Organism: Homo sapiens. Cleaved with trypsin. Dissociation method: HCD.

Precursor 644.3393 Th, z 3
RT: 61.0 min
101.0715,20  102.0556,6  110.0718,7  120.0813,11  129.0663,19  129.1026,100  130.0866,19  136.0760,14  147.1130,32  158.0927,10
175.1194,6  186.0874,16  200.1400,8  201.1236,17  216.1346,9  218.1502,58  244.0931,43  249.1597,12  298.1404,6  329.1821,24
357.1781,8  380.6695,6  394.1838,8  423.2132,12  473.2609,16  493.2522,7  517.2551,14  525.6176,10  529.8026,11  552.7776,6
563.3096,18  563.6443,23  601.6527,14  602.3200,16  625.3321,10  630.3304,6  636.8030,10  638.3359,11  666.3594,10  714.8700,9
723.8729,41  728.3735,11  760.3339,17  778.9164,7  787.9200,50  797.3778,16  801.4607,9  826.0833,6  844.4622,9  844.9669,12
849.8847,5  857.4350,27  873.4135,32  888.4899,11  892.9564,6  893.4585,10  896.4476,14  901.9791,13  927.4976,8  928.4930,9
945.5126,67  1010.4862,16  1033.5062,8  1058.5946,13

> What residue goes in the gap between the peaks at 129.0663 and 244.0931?
Spacing 115.0268 -> aspartate (D), residue mass 115.0269.

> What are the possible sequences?
1. GADIKDC[+57.0215]LIGSGQRIEAK | almost certain

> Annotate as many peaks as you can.
y1-H2O	129.1026
y9	945.5126
y2	218.1502
y14++	787.9200
b3	244.0931
y13++	723.8729
y1	147.1130
b8	873.4135
b16++	857.4350
y3-H2O	329.1821
y15+++ iso1	563.6443
a2	101.0715
b2	129.0663
y1-NH3	130.0866
y15+++	563.3096
b7	760.3339
y2-NH3	201.1236
y9++	473.2609
internal GQ	186.0874
y16+++	601.6527
y10	1058.5946
y16++	901.9791
y15++ iso1	844.9669
y10++	529.8026
prec-H2O+++	638.3359
y8	888.4899
y12++	666.3594
y16-NH3++	893.4585
y17+++	625.3321
internal GQ-CO	158.0927
y7	801.4607
y9-NH3	928.4930
y13-H2O++	714.8700
y15++	844.4622
y2-H2O	200.1400
b4	357.1781
y9-H2O	927.4976
y14-H2O++	778.9164
imm. E	102.0556
b7++	380.6695
b17++	892.9564